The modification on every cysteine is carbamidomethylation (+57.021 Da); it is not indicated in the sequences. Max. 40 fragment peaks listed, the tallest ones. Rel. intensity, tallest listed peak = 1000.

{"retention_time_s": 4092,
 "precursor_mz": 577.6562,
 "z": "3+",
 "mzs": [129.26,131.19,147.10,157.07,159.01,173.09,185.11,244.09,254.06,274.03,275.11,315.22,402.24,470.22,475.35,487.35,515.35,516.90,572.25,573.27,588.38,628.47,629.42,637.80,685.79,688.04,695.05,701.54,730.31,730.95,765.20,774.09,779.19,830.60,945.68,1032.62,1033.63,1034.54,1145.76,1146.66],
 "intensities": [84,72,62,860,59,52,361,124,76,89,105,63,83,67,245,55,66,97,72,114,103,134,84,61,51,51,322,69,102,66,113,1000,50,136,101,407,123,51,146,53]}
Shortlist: {"ALSADQLSDELISLKK": "99%"}
Modified residues: none
Elemental formula: C75H131N19O27
Share of listed intensity explained: 81%
Protein: Large ribosomal subunit protein uL29 (rpmC, A0A1S1P9L8)
Position in protein: 12-27
Protein's organism: Methylorubrum extorquens
Order not fixed by the main ion series: A1-L2, D5-Q6, S13-L14
Fragment ions: y1 = 147.10 | a2 = 157.07 | b2 = 185.11 | a3 = 244.09 | y2 = 275.11 | a4 = 315.22 | y4 = 475.35 | y13(3+) = 487.35 | y9(2+) = 516.90 | b11(2+) = 572.25 | y10(2+) = 573.27 | y5 = 588.38 | y11-H2O(2+) = 628.47 | y12(2+) = 695.05 | y6 = 701.54 | y13(2+) = 730.31 | y14(2+) = 774.09 | y7 = 830.60 | y8 = 945.68 | y9 = 1032.62 | y9 13C = 1033.63 | y10 = 1145.76 | y10 13C = 1146.66

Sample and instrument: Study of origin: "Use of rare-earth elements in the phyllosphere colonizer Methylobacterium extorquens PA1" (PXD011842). The material is from Methylorubrum extorquens PA1. Sample conditions: strain: PA1; material: bacterial cells. Digestion of the proteins employed trypsin. Run on Orbitrap Fusion, fragmented with HCD. Fragments were measured at unit resolution, so match them within 0.5 m/z.